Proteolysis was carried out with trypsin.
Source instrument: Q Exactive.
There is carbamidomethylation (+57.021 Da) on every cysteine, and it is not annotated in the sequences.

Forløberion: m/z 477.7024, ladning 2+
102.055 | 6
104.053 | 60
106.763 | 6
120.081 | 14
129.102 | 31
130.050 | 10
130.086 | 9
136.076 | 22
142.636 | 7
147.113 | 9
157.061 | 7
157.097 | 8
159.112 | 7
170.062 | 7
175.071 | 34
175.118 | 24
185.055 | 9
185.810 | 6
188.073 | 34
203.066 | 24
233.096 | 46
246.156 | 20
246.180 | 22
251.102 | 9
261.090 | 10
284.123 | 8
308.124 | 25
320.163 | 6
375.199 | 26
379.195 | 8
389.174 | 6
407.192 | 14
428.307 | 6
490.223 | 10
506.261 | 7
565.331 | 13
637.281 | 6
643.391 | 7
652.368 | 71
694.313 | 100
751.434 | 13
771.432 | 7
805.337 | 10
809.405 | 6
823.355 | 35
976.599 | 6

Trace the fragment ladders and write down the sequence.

Since the precursor at m/z 477.7024 has charge 2+, its neutral mass is 953.390 Da.

In the y series, reading runs from the C-terminus and begins at water plus a proton (19.018):
y1 175.118: +156.100 = R
y2 246.156: +71.038 = A
y3 375.199: +129.043 = E
y4 490.223: +115.024 = D
y6 694.313: +204.090 = perhaps F + G (order unknown)
y7 823.355: +129.042 = E
Delta (MH+ - last y): 131.04 = M

The steps fix ME<204.090>DEAR, where a mass stands for residues that they leave open.

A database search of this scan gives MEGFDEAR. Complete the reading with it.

GF weighs 204.090, for the gap of 204.090.
Its calculated mass is 953.391 Da, and the precursor gives 953.390.

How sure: 0.99
What each peak is:
- immonium E, 102.06
- immonium M, 104.05
- immonium F, 120.08
- y1, 175.12
- a2, 233.10
- y2, 246.16
- b2, 261.09
- y3, 375.20
- y4, 490.22
- y6, 694.31
- y7-H2O, 805.34
- y7, 823.36